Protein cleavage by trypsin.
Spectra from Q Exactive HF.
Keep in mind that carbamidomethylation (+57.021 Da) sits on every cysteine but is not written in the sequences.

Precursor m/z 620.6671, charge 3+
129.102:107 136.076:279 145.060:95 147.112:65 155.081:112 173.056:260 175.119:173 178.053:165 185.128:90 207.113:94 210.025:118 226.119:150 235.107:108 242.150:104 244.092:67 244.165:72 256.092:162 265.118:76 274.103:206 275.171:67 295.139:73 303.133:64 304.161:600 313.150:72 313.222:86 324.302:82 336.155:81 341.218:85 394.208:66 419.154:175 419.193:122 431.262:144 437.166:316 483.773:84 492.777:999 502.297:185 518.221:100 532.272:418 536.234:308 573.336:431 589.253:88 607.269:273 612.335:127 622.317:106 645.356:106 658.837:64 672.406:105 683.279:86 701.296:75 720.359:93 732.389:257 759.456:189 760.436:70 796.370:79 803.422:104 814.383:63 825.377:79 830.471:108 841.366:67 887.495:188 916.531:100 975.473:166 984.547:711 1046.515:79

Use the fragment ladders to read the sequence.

The 3+ precursor at m/z 620.6671 corresponds to a neutral mass of 1858.979 Da.

The y-ion series, read from the C-terminus, with a start of 19.018 (water plus a proton):
y1 147.112: +128.094 = K
y2 275.171: +128.059 = Q
y? 431.262: +156.091 = a gap that may be R, or G + V (this step gives no order)
y? 502.297: +71.035 = A
y? 573.336: +71.039 = A
y? 672.406: +99.070 = V
y? 830.471: +158.065 = a gap that may be A + S, or G + T (this step gives no order)
y? 887.495: +57.024 = G
y? 984.547: +97.052 = P
From the last y ion to the whole peptide (MH+): 875.44 = an unassigned stretch

For the b series, read from the N-terminus and start from a proton (1.007):
b? 173.056: +172.049 = a gap that may be D + G (this step gives no order)
b? 274.103: +101.047 = T
b? 437.166: +163.063 = Y
b? 536.234: +99.068 = V
b? 607.269: +71.035 = A
b? 720.359: +113.090 = L/I

Given the precursor mass, the b ion at 720.359 and the y ion at 984.547 break bonds that are 156.09 apart: a gap that may be R, or G + V (this step gives no order)

These steps get as far as (172.049 Da)TYVAL(156.09 Da)PG(158.065 Da)VAA(156.091 Da)QK, leaving the gaps open. L stands for leucine or isoleucine, which have the same mass.

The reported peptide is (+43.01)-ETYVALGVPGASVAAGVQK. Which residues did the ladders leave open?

The gap of 172.049 is (+43.01)-E, calculated 172.048.
The gap of 156.09 is GV, calculated 156.090.
The gap of 158.065 is AS, calculated 158.069.
The gap of 156.091 is GV, calculated 156.090.
The whole peptide comes to 1858.979 Da, against 1858.979 measured.

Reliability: very likely
Fragment ions: y1 147.112; y2 275.171; y4 431.262; y5 502.297; y6 573.336; y7 672.406; y9 830.471; y10 887.495; y11 984.547; y11++ 492.777; b1 173.056; b2 274.103; b3 437.166; b4 536.234; b5 607.269; b6 720.359; y1-H2O 129.102; y11-H2O++ 483.773; b2-H2O 256.092; b3-H2O 419.154; b4-H2O 518.221; a1 145.060; internal PG 155.081; internal AL 185.128; internal PGA 226.119; internal ALG 242.150; internal TY 265.118; internal PGAS 313.150; internal VALG 341.218; imm Y 136.076